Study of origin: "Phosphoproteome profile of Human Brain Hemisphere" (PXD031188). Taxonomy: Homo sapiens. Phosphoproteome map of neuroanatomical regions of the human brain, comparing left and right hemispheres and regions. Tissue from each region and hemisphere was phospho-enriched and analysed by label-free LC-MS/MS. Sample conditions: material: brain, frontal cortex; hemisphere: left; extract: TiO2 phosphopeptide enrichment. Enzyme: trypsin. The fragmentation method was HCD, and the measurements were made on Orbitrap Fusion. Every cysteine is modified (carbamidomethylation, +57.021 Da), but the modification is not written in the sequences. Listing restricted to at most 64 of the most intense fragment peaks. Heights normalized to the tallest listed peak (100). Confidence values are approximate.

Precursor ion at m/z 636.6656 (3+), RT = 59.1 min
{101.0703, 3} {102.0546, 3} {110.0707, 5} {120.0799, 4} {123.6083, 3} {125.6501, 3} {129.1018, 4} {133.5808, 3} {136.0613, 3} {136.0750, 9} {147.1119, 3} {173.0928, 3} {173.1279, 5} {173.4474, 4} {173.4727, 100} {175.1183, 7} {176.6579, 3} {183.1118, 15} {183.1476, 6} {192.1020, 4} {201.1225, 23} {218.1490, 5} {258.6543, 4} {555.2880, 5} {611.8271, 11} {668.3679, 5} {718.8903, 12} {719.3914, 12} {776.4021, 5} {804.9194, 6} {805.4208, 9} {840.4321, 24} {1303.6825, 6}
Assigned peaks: 101.0703 [immonium Q] | 102.0546 [a1] | 120.0799 [immonium F] | 175.1183 [y1] | 201.1225 [a2] | 555.2880 [y9^2] | 611.8271 [y10^2] | 668.3679 [y11^2] | 718.8903 [y12^2] | 719.3914 [y12^2 isotope] | 776.4021 [y13^2] | 804.9194 [y14^2] | 805.4208 [y14^2 isotope] | 840.4321 [y15^2]
Assignment: EVAGDTIIFRDTQISSR - secure
PTMs: none
Calculated monoisotopic mass: 1906.9749 Da
Intensity explained: 40%
Backbone bonds with an ion: 8 of 16
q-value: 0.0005
Taxon: Homo sapiens
Neutral mass: 1906.975 Da